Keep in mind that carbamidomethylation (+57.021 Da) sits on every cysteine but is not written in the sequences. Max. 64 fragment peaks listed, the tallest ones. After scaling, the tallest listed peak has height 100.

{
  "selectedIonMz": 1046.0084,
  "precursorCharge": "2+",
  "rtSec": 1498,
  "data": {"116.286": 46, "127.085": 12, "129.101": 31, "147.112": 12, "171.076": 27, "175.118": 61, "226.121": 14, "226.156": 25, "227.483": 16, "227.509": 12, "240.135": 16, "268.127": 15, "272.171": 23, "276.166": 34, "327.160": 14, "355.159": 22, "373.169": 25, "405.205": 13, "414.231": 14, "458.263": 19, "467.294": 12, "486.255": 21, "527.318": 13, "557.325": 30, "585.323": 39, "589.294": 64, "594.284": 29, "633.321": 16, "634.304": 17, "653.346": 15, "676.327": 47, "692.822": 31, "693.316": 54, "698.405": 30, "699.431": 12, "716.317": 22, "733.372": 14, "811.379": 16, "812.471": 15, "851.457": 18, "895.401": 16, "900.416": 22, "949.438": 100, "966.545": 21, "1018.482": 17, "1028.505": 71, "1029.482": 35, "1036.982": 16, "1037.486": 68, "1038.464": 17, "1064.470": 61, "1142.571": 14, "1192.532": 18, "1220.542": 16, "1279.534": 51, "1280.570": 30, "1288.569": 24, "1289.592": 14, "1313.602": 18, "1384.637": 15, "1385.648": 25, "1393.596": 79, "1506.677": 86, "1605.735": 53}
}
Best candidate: KEDIVLNSQN(deam)CISPSETR [0.99]
Elemental formula: C85H143N25O34S
Theoretical neutral mass: 2089.9950 Da
Matched intensity: 53%
Backbone bonds with an ion: 13 of 17
Protein match: Uridylate-specific endoribonuclease (ENDOU, A6QLQ8)
Protein's organism: Bos taurus
Ion assignments:
175.118  y1
240.135  b2-H2O
276.166  y2
355.159  b3-H2O
373.169  b3
405.205  y3
414.231  int VLNS
458.263  a4
486.255  b4
557.325  a5
585.323  b5
589.294  y5
676.327  y6
698.405  b6
949.438  y8
1036.982  parent-H2O^2
1037.486  parent-NH3^2
1064.470  y9
1142.571  b10
1192.532  y10
1279.534  y11
1393.596  y12
1506.677  y13
1605.735  y14

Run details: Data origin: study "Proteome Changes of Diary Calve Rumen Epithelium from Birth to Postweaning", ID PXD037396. Derived from Bos taurus. Recorded for this sample: strain: Holstein; material: rumen epithelium. Proteins were digested with trypsin. The fragmentation method was HCD, and the measurements were made on Q Exactive HF.